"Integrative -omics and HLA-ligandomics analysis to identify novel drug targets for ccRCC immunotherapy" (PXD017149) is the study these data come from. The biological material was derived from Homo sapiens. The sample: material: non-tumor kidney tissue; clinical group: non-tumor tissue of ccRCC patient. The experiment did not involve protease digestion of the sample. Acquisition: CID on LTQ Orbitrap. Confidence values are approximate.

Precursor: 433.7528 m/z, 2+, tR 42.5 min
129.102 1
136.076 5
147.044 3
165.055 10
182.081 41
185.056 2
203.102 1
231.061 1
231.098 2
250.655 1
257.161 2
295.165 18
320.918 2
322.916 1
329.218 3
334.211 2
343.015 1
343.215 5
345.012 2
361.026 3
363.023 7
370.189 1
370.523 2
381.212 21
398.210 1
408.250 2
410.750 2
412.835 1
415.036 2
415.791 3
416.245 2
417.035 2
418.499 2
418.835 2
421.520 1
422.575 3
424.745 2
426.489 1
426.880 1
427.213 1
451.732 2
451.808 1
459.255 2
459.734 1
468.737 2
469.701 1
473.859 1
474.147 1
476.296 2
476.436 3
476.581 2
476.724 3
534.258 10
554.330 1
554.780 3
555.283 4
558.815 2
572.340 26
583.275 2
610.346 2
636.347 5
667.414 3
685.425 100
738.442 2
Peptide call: AGKTTILY
How sure: 0.85
Competing matches: AGKTTLLY 0.15
These differ only by I and L, which have the same mass.
Molecular formula: C40H67N9O12
Precursor mass error: +0.1 ppm
Share of listed intensity explained: 61%
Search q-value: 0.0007
Neutral mass: 865.491 Da
Order not fixed by the main ion series: A1-G2
What each peak is (first sequence): 136.076 -> Y immonium; 182.081 -> y1; 203.102 -> int TT; 257.161 -> b3; 295.165 -> y2; 334.211 -> b7-H2O++; 343.215 -> b7++; 408.250 -> y3; 424.745 -> p-H2O++; 459.255 -> b5; 554.330 -> b6-H2O; 572.340 -> b6; 610.346 -> y5; 667.414 -> b7-H2O; 685.425 -> b7; 738.442 -> y6